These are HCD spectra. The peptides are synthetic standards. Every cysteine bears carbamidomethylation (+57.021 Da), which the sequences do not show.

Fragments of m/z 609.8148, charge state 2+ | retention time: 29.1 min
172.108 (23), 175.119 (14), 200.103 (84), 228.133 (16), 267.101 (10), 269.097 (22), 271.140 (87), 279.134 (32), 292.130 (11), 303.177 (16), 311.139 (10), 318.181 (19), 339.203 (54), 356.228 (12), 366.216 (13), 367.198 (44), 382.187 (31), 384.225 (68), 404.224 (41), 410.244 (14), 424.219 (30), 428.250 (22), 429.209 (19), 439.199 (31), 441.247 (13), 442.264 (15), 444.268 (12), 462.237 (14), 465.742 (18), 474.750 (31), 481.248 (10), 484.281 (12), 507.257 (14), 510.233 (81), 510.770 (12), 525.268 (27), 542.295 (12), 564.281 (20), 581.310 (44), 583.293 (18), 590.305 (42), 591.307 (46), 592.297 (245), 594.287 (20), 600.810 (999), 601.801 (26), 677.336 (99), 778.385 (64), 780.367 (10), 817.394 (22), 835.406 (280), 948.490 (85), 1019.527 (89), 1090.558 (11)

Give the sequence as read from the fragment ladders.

Charge 2+ and m/z 609.8148 put the neutral mass of the precursor at 1217.615 Da.

Beginning at water plus a proton (19.018), read the y ions from the C-terminus:
y1 175.119: +156.101 = R
y2 303.177: +128.058 = Q
y3 404.224: +101.047 = T
y4 590.305: +186.081 = W
y5 677.336: +87.031 = S
y6 778.385: +101.049 = T
y7 835.406: +57.021 = G
y8 948.490: +113.084 = L/I
y9 1019.527: +71.037 = A
y10 1090.558: +71.031 = A
MH+ minus the last y ion: 128.06 = Q

b ladder, starting at 1.007 for a proton, read from the N-terminus:
b2 200.103: +199.096 = a gap that fits A + Q (order open)
b3 271.140: +71.037 = A
b4 384.225: +113.085 = L/I
b5 441.247: +57.022 = G
b6 542.295: +101.048 = T

The matched sequence, QAALGTSWTQR, has a theoretical mass of 1217.615 Da. Telling L from I takes more than these masses.

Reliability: firm, 99%
Fragment assignments:
172.108	a2
175.119	y1
200.103	b2
271.140	b3
303.177	y2
356.228	a4
366.216	b4-H2O
367.198	b4-NH3
384.225	b4
404.224	y3
424.219	b5-NH3
441.247	b5
465.742	y8-H2O++
474.750	y8++
525.268	b6-NH3
542.295	b6
590.305	y4
600.810	parent-H2O++
677.336	y5
778.385	y6
817.394	y7-H2O
835.406	y7
948.490	y8
1019.527	y9
1090.558	y10